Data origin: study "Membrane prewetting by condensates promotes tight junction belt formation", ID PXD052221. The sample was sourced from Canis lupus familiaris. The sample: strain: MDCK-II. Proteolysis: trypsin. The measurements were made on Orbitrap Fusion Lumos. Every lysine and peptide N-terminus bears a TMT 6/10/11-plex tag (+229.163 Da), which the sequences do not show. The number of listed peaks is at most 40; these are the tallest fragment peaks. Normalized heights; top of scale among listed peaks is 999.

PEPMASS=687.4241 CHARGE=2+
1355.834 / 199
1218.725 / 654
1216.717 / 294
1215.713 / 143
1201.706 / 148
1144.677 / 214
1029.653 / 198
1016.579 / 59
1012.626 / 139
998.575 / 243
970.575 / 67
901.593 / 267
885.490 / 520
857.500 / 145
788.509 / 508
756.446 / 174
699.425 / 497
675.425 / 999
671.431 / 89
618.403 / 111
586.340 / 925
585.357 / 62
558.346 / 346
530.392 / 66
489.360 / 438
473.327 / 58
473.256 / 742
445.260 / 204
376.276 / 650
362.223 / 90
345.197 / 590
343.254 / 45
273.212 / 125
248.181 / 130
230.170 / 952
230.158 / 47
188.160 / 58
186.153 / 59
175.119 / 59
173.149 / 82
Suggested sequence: DQLIGELK
P(correct): 0.99
Chemical formula: C56[13C]8H110N12[15N]2O18
Calculated mass: 1372.8332 Da
Mass error: +0.4 ppm
Assigned peaks: 675.425 -> y4, 230.170 -> cleaved tag, 586.340 -> b3, 473.256 -> b2, 376.276 -> y1, 345.197 -> b1, 885.490 -> b6, 788.509 -> y5, 699.425 -> b4, 489.360 -> y2, 558.346 -> a3, 901.593 -> y6, 998.575 -> b7, 445.260 -> a2, 1029.653 -> y7, 756.446 -> b5, 857.500 -> a6, 1012.626 -> y7-NH3, 618.403 -> y3, 671.431 -> a4, 970.575 -> a7